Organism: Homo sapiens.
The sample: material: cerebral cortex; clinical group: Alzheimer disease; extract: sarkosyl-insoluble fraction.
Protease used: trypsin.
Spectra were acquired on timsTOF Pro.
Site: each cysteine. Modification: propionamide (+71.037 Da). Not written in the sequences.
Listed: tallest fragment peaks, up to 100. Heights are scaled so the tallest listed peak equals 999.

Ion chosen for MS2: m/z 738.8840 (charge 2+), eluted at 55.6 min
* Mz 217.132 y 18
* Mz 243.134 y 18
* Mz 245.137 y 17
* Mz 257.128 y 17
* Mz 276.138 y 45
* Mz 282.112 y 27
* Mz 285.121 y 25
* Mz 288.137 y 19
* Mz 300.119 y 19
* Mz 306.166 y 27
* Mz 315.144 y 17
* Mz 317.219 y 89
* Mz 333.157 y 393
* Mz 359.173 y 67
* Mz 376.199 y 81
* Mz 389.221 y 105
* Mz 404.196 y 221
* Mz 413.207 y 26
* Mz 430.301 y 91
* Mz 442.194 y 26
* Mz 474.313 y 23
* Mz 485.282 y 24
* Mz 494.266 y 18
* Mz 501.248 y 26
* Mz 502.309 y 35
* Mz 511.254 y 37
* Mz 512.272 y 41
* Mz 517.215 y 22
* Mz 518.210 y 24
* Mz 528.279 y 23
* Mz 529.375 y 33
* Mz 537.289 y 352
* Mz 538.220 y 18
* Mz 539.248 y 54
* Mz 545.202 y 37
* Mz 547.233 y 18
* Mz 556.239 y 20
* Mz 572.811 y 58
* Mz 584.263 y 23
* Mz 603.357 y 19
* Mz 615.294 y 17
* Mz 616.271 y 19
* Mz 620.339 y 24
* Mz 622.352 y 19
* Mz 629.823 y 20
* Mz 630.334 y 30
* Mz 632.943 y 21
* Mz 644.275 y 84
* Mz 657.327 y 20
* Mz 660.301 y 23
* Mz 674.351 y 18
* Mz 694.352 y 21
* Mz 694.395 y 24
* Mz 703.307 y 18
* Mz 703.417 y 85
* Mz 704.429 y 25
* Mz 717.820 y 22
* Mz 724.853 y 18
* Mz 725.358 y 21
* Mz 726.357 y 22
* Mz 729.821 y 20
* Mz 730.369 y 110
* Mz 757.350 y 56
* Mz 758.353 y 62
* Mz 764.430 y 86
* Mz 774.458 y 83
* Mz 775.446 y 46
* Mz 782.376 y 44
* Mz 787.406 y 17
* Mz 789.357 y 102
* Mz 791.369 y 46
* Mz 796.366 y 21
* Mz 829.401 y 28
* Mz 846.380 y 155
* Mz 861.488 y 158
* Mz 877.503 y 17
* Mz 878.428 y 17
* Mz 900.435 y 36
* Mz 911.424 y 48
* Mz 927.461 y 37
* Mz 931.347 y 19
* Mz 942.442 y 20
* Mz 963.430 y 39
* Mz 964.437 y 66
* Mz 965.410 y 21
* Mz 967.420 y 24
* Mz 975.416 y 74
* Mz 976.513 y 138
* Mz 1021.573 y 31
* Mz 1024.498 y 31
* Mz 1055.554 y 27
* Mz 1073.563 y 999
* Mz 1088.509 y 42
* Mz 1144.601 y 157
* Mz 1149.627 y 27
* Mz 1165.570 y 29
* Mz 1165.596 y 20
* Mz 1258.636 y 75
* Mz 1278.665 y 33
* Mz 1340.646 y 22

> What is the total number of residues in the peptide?
14 residues.

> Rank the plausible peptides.
FANAPDSACVIGLK (confidence 0.99)

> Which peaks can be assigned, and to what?
* 300.119 = int(PDS)
* 315.144 = b3-H2O
* 317.219 = y3
* 333.157 = b3
* 376.199 = a4
* 404.196 = b4
* 430.301 = y4
* 501.248 = b5
* 528.279 = y10-H2O++
* 529.375 = y5
* 537.289 = y10++
* 545.202 = int(PDSAC)
* 572.811 = y11++
* 616.271 = b6
* 629.823 = y12++
* 644.275 = int(PDSACV)
* 703.307 = b7
* 703.417 = y6
* 730.369 = parent-NH3++
* 774.458 = y7
* 861.488 = y8
* 931.347 = b9-NH3
* 976.513 = y9
* 1055.554 = y10-H2O
* 1073.563 = y10
* 1144.601 = y11
* 1258.636 = y12

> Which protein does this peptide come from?
ATP-dependent 6-phosphofructokinase, liver type (PFKL, P17858), residues 700 to 713.

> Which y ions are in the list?
y3, y4, y5, y6, y7, y8, y9, y10, y11 and y12.

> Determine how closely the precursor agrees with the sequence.
With a calculated m/z of 738.8794, the error comes to +6.2 ppm.